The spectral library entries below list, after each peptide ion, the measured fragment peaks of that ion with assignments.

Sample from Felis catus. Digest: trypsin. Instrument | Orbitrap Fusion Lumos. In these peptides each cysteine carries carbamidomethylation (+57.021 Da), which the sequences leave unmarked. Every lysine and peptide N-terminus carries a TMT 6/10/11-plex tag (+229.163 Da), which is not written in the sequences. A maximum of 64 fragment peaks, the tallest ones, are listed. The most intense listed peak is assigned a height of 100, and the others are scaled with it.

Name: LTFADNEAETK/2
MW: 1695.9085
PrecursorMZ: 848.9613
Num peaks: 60
106.823 4
110.141 4
132.879 4
156.462 4
160.498 4
173.150 4
176.158 5
176.516 5
188.159 7
189.563 4
192.581 4
230.169 100 cleaved tag
248.177 6
271.165 9
301.245 6
315.258 19 a(1)
343.253 43 b(1)
376.275 33 y(1)
412.186 5
444.301 27 b(2)
459.310 8 y(2)-H2O
468.115 5
473.327 12
477.322 30 y(2)
523.827 7
531.610 5
543.119 5
549.284 10
563.373 11 a(3)
591.369 18 b(3)
606.366 15 y(3)
662.407 21 b(4)
677.401 23 y(4)
777.433 50 b(5)
788.430 8 y(5)-H2O
806.445 6 y(5)
816.945 24
817.416 8
826.946 6
839.954 23 precursor-H2O^2+
891.474 12 b(6)
903.462 8 y(6)-NH3
920.487 37 y(6)
942.506 6
942.623 6
992.528 8 a(7)
1020.519 14 b(7)
1035.507 18 y(7)
1055.412 7
1091.554 15 b(8)
1106.549 22 y(8)
1220.592 13 b(9)
1253.613 15 y(9)
1354.662 27 y(10)
1467.743 9
1522.765 7
1524.771 7
1538.787 18
1539.777 33
1593.442 6
P(correct): 99%

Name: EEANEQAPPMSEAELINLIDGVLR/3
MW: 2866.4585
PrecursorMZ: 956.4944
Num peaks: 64
102.054 3 imm. E
175.118 9 y(1)
195.112 2 internal-PP
201.105 3
228.133 3 internal-IN
230.169 3 cleaved tag
271.176 4 y(2)-NH3
288.202 5 y(2)
316.132 2 internal-PMS
326.152 7 internal-PPM
341.217 3 internal-LIN
359.212 6 b(1)
393.178 2
395.174 4
401.692 7
413.184 7 internal-PPMS
444.292 43 y(4)
445.174 3 internal-PMSE
465.721 3
488.254 11 b(2)
501.239 7
514.232 3
524.217 8
542.227 10 internal-PPMSE
549.766 2
559.289 6 b(3)
559.321 6 y(5)
585.269 3
613.263 10 internal-PPMSEA
645.253 2 internal-PMSEAE
672.402 10 y(6)
673.333 20 b(4)
714.312 4
742.306 19
774.381 6 a(5)
785.486 7 y(7)
802.376 27 b(5)
819.402 9
827.393 2
855.389 7
882.503 4 y(8)-NH3
899.528 33 y(8)
902.438 11 a(6)
910.496 3
912.420 2 b(6)-H2O
913.410 3 b(6)-NH3
924.996 3 y(17)-H2O^2+
929.437 3
930.434 61 b(6)
934.000 29 y(17)^2+
968.471 3
973.475 12 a(7)
983.459 4 b(7)-H2O
984.448 5 b(7)-NH3
1000.466 2
1001.470 100 b(7)
1012.612 26 y(9)
1098.527 3 b(8)
1125.695 15 y(10)
1254.737 10 y(11)
1325.773 11 y(12)
1454.815 5 y(13)
1541.846 8 y(14)
1769.944 3 y(16)
P(correct): 99%

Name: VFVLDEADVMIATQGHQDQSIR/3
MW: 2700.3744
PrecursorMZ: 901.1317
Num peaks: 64
102.055 15 imm. E
104.052 8 imm. M
110.071 27 imm. H
120.080 17 imm. F
136.075 15
159.091 10
169.133 27
175.118 26 y(1)
197.119 7
197.128 35
201.123 8 internal-SI
217.080 8 internal-DE-CO
228.133 8
229.117 11 internal-LD
230.169 53 cleaved tag
245.076 24 internal-DE
279.870 7
310.211 12
316.113 11 internal-DEA
329.238 9 b(1)
376.274 24
378.440 7
402.247 8
439.253 8
466.766 12
476.304 10 b(2)
503.291 31 y(4)
505.295 14
544.225 9
562.318 9
564.302 8
575.374 36 b(3)
586.411 19
655.430 11
674.355 8
688.458 32 b(4)
692.672 7
714.950 7
746.375 17 y(6)
760.416 13
803.483 47 b(5)
815.452 9
868.938 18
875.438 14
876.444 22
932.526 21 b(6)
940.456 26 y(8)
1003.570 12 b(7)
1004.481 18
1068.518 17 y(9)
1095.500 9
1118.590 100 b(8)
1133.519 10
1134.528 14
1169.558 32 y(10)
1217.655 27 b(9)
1235.580 10
1240.597 40 y(11)
1262.571 23
1263.570 51
1348.697 21 b(10)
1353.679 17 y(12)
1362.638 17
1484.720 12 y(13)
P(correct): 99%